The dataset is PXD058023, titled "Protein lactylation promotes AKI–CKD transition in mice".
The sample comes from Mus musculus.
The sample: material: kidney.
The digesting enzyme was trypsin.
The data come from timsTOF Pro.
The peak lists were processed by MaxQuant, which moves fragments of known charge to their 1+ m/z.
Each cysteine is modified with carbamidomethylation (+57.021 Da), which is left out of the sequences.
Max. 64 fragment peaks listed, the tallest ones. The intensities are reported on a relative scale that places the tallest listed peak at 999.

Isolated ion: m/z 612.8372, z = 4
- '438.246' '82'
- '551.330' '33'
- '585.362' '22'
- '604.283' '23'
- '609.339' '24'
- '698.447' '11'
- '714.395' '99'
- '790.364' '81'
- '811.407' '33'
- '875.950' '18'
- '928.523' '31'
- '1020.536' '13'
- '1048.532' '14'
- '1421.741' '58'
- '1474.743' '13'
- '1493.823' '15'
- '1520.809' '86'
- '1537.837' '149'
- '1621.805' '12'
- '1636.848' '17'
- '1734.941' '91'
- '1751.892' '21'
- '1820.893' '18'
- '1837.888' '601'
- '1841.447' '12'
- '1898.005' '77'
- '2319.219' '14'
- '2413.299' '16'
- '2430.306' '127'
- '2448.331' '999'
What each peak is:
- 438.246: y4
- 551.330: y5
- 714.395: y6
- 928.523: y7
- 1636.848: y13
- 875.950: y14²⁺
- 585.362: b5
- 698.447: b6
- 1421.741: b12
- 1520.809: b13
- 1734.941: b14
- 1898.005: b15
- 2448.331: p
Best candidate: KLTEIINTQHENVK[hydroxyisobutyryl]YLPGHK (low, 40%)
Neutral mass: 2447.320 Da